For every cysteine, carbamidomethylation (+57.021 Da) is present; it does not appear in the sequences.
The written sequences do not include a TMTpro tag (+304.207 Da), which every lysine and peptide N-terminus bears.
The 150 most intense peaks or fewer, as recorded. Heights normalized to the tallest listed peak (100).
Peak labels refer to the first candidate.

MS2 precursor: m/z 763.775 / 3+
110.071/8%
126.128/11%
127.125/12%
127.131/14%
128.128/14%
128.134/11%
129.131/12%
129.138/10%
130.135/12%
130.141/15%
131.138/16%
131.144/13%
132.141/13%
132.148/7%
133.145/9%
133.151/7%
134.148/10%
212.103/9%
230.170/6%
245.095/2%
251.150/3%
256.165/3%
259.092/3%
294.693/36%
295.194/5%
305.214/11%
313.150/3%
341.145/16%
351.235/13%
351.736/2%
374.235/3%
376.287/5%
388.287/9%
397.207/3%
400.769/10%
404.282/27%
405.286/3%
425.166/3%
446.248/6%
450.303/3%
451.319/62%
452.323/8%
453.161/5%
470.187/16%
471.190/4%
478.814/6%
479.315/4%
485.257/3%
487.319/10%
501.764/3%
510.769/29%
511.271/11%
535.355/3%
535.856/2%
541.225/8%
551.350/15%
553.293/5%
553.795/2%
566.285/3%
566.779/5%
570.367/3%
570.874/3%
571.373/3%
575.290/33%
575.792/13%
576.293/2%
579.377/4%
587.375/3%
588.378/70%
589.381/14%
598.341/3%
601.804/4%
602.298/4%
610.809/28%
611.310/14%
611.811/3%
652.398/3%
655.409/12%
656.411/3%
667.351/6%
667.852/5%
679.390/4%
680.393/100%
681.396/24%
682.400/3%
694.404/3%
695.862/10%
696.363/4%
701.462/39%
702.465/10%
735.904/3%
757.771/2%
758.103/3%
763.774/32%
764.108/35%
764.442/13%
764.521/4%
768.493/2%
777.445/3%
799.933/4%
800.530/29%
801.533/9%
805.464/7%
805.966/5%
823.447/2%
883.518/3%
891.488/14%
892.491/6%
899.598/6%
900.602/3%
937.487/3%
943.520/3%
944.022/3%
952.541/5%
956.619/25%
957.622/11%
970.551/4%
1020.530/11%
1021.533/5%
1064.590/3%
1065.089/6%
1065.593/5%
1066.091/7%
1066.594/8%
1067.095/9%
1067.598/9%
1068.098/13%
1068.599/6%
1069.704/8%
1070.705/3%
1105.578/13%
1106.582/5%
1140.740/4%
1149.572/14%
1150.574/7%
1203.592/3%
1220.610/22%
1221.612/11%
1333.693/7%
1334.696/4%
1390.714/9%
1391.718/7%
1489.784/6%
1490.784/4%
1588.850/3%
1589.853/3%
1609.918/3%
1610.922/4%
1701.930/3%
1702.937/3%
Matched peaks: 680.393 = b3, 588.378 = y2, 451.319 = y1, 701.462 = y3, 294.693 = y2(2+), 764.108 = prec(3+) M+1, 763.774 = prec(3+), 800.530 = y4, 404.282 = b1, 956.619 = y6, 681.396 = b3 M+1, 1220.610 = b8, 341.145 = internal EPN, 470.187 = internal EPNE, 131.138 = tag reporter, 551.350 = b2, 130.141 = tag reporter, 1149.572 = b7, 127.131 = tag reporter, 891.488 = b5, 128.128 = tag reporter, 589.381 = y2 M+1, 132.141 = tag reporter, 131.144 = tag reporter, 764.442 = prec(3+) M+2, 351.235 = y3(2+), 129.131 = tag reporter, 127.125 = tag reporter, 130.135 = tag reporter, 305.214 = tag ion, 1221.612 = b8 M+1, 1020.530 = b6, 957.622 = y6 M+1, 126.128 = tag reporter, 128.134 = tag reporter, 134.148 = tag reporter, 702.465 = y3 M+1, 400.769 = y4(2+), 129.138 = tag reporter, 212.103 = internal PN, 801.533 = y4 M+1, 133.145 = tag reporter, 1390.714 = b10, 452.323 = y1 M+1, 110.071 = imm. H, 1069.704 = y7, 541.225 = internal PNEEA, 805.464 = y12(2+), 1333.693 = b9, 1150.574 = b7 M+1, 132.148 = tag reporter, 1391.718 = b10 M+1, 133.151 = tag reporter, 478.814 = y6(2+), 1489.784 = b11, 899.598 = y5, 892.491 = b5 M+1, 376.287 = a1, 295.194 = y2(2+) M+1, 805.966 = y12(2+) M+1, 1021.533 = b6 M+1, 1334.696 = b9 M+1, 1140.740 = y8, 471.190 = internal EPNE M+1, 1610.922 = y12 M+1, 479.315 = y6(2+) M+1, 1490.784 = b11 M+1, 1609.918 = y12, 1070.705 = y7 M+1, 535.355 = y7(2+), 259.092 = internal EE, 652.398 = a3, 943.520 = y14(2+), 1701.930 = b13, 256.165 = internal GVV, 405.286 = b1 M+1, 1588.850 = b12, 900.602 = y5 M+1, 777.445 = b4, 758.103 = prec-18(3+) M+1, 450.303 = y5(2+), 571.373 = y8(2+) M+1, 1203.592 = b8-17, 1702.937 = b13 M+1, 570.874 = y8(2+), 570.367 = y2-18, 682.400 = b3 M+2, 944.022 = y14(2+) M+1, 251.150 = internal LH, 1589.853 = b12 M+1, 535.856 = y7(2+) M+1, 757.771 = prec-18(3+), 351.736 = y3(2+) M+1
Call: VFEPNEEALGVVLHK, probability 0.99
Share of listed intensity explained: 74%
Backbone bonds with an ion: 14 of 14
Observed mass: 2288.303 Da

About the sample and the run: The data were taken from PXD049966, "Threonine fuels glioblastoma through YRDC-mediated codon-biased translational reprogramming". The sample was sourced from Homo sapiens. Sample details: strain: GSC456; material: glioblastoma stem cells; health: glioblastoma; fraction: 04. The enzyme used for digestion was trypsin. How were the spectra acquired? On Orbitrap Fusion Lumos, using HCD.